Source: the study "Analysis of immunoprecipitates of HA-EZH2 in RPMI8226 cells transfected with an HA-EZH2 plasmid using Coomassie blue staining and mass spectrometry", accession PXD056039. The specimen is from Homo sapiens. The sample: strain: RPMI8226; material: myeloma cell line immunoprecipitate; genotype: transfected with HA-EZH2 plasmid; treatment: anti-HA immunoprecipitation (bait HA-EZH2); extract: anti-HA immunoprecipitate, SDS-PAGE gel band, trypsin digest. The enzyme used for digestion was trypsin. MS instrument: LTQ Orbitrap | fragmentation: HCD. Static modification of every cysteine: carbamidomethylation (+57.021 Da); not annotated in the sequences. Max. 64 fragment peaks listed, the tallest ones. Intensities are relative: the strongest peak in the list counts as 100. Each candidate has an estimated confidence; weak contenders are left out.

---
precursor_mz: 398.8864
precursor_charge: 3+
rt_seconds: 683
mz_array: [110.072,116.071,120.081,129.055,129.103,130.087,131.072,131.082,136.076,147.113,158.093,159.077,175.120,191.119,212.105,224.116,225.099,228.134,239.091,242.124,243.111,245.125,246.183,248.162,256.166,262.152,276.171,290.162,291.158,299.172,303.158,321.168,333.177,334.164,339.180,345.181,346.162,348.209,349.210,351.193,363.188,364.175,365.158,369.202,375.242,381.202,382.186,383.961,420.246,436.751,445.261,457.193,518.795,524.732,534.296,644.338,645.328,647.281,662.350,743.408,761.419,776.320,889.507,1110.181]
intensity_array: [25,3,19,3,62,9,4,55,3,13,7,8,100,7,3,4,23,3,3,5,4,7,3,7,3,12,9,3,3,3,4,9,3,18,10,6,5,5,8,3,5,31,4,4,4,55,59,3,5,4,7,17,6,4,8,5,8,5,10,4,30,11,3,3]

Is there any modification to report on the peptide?
Negative.

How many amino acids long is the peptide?
11 residues in total.

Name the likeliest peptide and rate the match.
SAFKVQNATTK (near certain, 99%)

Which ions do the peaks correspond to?
y2-NH3++ = 116.071, immonium F = 120.081, y1-H2O+ = 129.103, y1-NH3+ = 130.087, a2+ = 131.082, y1+ = 147.113, b2+ = 159.077, y2+ = 248.162, y3+ = 349.210, internal-FKV = 375.242, y4+ = 420.246, y8-NH3++ = 436.751, y8++ = 445.261, y9++ = 518.795, y5+ = 534.296, b6-NH3+ = 644.338, y6-NH3+ = 645.328, y6+ = 662.350, y7-H2O+ = 743.408, y7+ = 761.419, y8+ = 889.507

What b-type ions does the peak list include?
b2.